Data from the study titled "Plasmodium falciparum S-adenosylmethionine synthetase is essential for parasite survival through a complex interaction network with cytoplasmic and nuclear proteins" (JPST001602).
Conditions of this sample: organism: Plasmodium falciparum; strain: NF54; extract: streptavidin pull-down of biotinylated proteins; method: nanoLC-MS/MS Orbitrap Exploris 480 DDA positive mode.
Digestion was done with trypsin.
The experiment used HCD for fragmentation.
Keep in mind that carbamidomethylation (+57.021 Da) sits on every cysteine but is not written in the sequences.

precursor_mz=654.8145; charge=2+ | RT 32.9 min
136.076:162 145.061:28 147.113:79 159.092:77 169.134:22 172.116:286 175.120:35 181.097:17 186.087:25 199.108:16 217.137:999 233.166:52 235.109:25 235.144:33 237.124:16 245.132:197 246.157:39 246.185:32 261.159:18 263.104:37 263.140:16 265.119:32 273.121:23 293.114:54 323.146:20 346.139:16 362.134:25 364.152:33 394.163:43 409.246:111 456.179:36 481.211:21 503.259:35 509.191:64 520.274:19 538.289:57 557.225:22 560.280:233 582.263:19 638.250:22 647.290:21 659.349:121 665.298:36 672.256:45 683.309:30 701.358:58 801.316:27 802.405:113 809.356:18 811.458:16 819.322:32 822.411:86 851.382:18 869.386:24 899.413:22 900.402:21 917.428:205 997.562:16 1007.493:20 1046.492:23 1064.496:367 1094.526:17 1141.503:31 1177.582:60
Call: MLFDTYEYVK
Confidence: almost certain, 99%
Not ruled out: n/a
Mods: none
Elemental formula: C62H89N11O18S
Calculated mass: 1307.6108 Da
Error: +2.8 ppm
Intensity explained: 67%
Bond coverage: 9 of 9
Neutral mass: 1307.614 Da
Order not shown by the fragments: none
Peak assignments: 136.076: imm(Y), 147.113: y1, 217.137: a2, 233.166: int(LF-CO), 235.109: int(FD-CO), 235.144: int(YV-CO), 237.124: int(TY-CO), 245.132: b2, 246.185: y2, 261.159: int(LF), 263.104: int(FD), 263.140: int(YV), 265.119: int(TY), 293.114: int(YE), 346.139: int(FDT-H2O), 364.152: int(FDT), 394.163: int(TYE), 409.246: y3, 456.179: int(YEY), 509.191: int(DTYE), 520.274: y4-H2O, 538.289: y4, 557.225: int(TYEY), 701.358: y5, 802.405: y6, 899.413: y7-H2O, 900.402: y7-NH3, 917.428: y7, 1046.492: y8-H2O, 1064.496: y8, 1177.582: y9
Probably co-isolated: NAHSATTWSGQYVGGAEAR (3+), giving 175.120: y1, 186.087: b2, 246.157: y2, 323.146: b3, 503.259: y5, 560.280: y6, 582.263: b6, 659.349: y7, 683.309: b7, 822.411: y8, 1007.493: y10, 1094.526: y11, 1141.503: b11